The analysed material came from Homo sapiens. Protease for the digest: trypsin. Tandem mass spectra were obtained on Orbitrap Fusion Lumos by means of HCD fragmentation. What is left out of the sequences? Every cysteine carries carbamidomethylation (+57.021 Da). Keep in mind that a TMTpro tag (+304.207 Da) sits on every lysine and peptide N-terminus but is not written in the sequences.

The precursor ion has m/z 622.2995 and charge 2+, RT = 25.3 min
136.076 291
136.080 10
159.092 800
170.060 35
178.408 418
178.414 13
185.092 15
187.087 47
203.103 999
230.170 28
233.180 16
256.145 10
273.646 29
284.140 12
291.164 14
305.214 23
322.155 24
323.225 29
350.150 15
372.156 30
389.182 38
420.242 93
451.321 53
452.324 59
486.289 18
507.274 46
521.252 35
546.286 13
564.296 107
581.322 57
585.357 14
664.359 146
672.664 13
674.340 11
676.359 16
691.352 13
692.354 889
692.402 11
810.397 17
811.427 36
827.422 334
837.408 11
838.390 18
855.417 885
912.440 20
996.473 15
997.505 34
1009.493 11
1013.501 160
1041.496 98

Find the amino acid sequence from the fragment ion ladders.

The precursor m/z of 622.2995 at charge 2+ translates to a neutral mass of 1242.584 Da.

b ladder, starting at 1.007 for a proton, read from the N-terminus:
b1 420.242: +419.235 = D with the terminal +304.21
b2 507.274: +87.032 = S
b3 564.296: +57.022 = G
b4 692.354: +128.058 = Q
b5 855.417: +163.063 = Y
b6 1041.496: +186.079 = W
Last b ion to whole peptide (MH+, less water): 184.09 = a mass that would fit P + S

Together the steps give DSGQYW{184.09}, with each open stretch written as its mass.

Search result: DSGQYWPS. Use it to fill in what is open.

Gap 184.09 -> PS (184.085)
The whole peptide comes to 1242.584 Da, against 1242.584 measured.

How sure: almost certain, 99%
Assigned peaks: 203.103 (y2), 692.354 (b4), 855.417 (b5), 159.092 (imm. W), 827.422 (a5), 136.076 (imm. Y), 1013.501 (a6), 664.359 (a4), 564.296 (b3), 1041.496 (b6), 420.242 (b1), 507.274 (b2), 389.182 (y3), 322.155 (YW-CO internal), 305.214 (intact tag), 838.390 (b5-NH3), 185.092 (y2-H2O), 350.150 (YW internal), 546.286 (b3-H2O), 284.140 (WP internal), 674.340 (b4-H2O), 837.408 (b5-H2O), 256.145 (WP-CO internal)